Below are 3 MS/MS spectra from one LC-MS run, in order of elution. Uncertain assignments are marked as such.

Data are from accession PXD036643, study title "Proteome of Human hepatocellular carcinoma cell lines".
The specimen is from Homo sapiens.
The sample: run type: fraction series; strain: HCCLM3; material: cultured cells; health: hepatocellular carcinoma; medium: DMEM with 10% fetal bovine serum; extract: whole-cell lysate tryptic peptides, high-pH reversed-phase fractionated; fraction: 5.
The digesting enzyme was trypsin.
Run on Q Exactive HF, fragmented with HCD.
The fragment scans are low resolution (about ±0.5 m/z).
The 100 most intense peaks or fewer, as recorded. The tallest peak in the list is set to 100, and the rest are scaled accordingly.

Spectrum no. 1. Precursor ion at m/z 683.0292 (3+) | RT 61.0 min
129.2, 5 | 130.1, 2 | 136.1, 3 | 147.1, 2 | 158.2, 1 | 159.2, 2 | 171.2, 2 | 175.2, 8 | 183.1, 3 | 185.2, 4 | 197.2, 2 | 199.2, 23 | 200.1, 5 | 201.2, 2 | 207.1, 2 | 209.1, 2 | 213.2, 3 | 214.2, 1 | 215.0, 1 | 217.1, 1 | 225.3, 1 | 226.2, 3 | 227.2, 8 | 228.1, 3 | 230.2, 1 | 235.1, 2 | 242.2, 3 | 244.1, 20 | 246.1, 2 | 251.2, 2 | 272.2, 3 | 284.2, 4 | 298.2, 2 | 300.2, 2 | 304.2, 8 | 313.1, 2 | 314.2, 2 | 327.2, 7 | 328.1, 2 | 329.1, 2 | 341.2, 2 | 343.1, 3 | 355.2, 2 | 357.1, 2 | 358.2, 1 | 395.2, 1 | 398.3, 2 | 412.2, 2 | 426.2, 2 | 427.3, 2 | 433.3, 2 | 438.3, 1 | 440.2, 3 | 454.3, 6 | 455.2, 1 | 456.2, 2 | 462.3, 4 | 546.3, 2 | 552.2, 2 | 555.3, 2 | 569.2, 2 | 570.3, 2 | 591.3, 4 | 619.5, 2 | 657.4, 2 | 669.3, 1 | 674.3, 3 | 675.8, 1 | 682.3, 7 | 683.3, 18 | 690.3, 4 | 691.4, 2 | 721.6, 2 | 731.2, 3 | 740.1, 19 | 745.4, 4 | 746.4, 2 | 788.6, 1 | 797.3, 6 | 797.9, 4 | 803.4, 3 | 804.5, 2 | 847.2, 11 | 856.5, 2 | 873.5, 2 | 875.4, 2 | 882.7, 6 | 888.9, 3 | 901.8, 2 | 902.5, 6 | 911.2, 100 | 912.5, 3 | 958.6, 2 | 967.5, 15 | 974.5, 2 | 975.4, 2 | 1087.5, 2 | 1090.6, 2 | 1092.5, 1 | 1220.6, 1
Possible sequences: no reliable match
Neutral mass: 2046.066 Da

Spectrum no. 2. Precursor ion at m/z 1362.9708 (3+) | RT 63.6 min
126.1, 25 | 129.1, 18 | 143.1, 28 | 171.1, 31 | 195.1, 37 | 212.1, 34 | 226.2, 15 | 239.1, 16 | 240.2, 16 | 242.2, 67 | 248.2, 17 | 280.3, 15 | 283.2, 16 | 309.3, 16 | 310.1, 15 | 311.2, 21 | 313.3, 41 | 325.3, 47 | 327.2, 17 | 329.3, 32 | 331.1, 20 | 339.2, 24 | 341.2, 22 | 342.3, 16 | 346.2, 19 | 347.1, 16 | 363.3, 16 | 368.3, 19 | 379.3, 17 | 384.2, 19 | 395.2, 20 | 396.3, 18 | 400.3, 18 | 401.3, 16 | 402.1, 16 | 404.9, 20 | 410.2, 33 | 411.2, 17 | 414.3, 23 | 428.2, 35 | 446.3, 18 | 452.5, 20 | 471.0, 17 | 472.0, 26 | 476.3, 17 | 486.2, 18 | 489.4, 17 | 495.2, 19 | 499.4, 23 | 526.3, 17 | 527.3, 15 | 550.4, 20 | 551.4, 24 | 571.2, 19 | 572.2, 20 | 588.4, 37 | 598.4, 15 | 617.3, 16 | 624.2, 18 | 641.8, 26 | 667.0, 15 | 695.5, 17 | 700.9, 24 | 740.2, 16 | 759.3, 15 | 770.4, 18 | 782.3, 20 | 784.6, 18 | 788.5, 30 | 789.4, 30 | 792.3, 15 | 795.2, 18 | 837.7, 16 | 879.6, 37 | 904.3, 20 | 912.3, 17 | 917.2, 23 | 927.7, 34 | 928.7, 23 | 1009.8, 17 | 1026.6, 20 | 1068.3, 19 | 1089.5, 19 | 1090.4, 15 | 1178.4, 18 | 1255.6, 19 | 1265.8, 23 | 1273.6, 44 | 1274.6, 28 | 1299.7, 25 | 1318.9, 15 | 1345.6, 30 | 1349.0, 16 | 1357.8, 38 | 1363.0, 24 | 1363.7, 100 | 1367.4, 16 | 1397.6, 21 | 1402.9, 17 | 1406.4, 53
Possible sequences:
- AVAVC(cam)SVAPNLPPPPPSNSPSDSDSIQKPSWDFDYDTK as its M+1 isotope (50%)
- AVAVC(cam)SVAPNLPPPPPSN(deam)SPSDSDSIQKPSWDFDYDTK (15%)
- AVAVC(cam)SVAPNLPPPPPSNSPSDSDSIQ(deam)KPSWDFDYDTK (5%)
Neutral mass: 4085.891 Da (M+1 peak)
Fragment assignments (first sequence):
m/z 248.2: y2
m/z 363.3: y3
m/z 526.3: y4
m/z 788.5: y6
m/z 452.5: y7^2
m/z 1089.5: y8
m/z 1273.6: y10
m/z 171.1: b2
m/z 242.2: b3
m/z 341.2: b4
m/z 588.4: b6
m/z 770.4: y6-H2O
m/z 1255.6: y10-H2O
m/z 1090.4: y8 isotope
m/z 1274.6: y10 isotope

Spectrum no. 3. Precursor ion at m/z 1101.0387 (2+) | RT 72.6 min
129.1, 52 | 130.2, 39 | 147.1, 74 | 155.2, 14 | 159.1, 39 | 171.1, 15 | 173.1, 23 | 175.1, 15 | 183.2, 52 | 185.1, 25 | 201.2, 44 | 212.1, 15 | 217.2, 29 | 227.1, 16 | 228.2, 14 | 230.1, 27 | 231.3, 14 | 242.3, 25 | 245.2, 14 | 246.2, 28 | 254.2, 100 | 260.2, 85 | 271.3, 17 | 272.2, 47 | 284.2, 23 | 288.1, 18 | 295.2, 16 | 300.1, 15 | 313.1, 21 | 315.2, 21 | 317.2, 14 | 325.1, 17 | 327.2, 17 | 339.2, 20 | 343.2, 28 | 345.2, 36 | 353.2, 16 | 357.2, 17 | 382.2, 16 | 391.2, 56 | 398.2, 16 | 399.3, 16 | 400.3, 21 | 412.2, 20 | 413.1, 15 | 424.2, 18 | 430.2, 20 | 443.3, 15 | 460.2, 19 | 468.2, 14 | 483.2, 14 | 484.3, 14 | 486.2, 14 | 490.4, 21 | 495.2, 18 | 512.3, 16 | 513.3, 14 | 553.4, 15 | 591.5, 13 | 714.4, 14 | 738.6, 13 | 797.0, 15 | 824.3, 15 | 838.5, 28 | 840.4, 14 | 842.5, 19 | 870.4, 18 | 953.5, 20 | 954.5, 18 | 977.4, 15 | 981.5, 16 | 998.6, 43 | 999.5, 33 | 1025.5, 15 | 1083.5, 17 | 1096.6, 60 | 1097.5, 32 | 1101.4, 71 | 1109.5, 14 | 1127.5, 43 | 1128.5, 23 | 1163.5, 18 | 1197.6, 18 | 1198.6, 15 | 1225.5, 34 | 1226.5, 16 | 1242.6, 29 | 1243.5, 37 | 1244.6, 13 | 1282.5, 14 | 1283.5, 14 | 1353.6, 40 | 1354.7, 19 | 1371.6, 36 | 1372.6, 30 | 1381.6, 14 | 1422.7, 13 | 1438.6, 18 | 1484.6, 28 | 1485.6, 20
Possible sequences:
- LSAASTWLEDEGVGATTVMLK + a sodium ion in place of a proton (+21.982 Da) (site open) (90%)
Species: Homo sapiens; Neutral mass: 2200.063 Da
Fragment assignments:
m/z 147.1: y1
m/z 260.2: y2
m/z 391.2: y3
m/z 490.4: y4
m/z 553.4: y11^2
m/z 1242.6: y12
m/z 1371.6: y13
m/z 1484.6: y14
m/z 201.2: b2
m/z 272.2: b3
m/z 343.2: b4
m/z 430.2: b5
m/z 1096.6: b10
m/z 1225.5: b11
m/z 1282.5: b12
m/z 1381.6: b13
m/z 1438.6: b14
m/z 129.1: y1-H2O
m/z 183.2: b2-H2O
m/z 254.2: b3-H2O
m/z 325.1: b4-H2O
m/z 412.2: b5-H2O
m/z 173.1: a2
m/z 315.2: a4
m/z 1197.6: a11
m/z 159.1: imm(W)
m/z 1097.5: b10 isotope
m/z 1226.5: b11 isotope
m/z 1283.5: b12 isotope
m/z 1372.6: y13 isotope
m/z 1485.6: y14 isotope